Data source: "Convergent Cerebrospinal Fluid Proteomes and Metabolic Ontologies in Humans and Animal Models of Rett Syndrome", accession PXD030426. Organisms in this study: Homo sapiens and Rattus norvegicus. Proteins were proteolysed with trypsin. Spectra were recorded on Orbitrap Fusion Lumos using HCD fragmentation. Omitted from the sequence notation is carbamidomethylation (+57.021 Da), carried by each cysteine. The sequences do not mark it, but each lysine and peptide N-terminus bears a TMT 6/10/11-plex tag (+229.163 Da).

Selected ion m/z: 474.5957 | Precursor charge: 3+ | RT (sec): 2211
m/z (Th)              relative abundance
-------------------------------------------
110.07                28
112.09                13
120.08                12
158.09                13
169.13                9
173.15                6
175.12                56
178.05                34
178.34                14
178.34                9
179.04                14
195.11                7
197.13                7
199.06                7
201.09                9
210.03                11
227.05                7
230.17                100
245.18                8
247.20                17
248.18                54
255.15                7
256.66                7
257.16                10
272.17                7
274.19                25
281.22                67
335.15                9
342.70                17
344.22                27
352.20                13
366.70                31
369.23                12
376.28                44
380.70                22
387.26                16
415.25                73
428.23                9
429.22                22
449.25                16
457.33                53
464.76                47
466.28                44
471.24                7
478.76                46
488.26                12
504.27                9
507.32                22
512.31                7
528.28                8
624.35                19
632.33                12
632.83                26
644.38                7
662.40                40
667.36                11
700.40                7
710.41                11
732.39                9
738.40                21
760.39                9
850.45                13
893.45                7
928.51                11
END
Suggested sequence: NAPPEPVPPPR and a sodium ion in place of a proton (+21.982 Da), position not fixed by the fragments - strong, 90%
Observed mass: 1420.765 Da
Assignments: 175.12 y1+, 272.17 y2+, 369.23 y3+, 466.28 y4+, 662.40 y6+, 504.27 y9++, 344.22 b1+, 415.25 b2+, 512.31 b3+, 760.39 b5+, 158.09 y1-NH3+, 255.15 y2-NH3+, 352.20 y3-NH3+, 449.25 y4-NH3+, 893.45 y8-NH3+, 387.26 a2+, 732.39 a5+, 112.09 Imm-R-NH3, 230.17 tag ion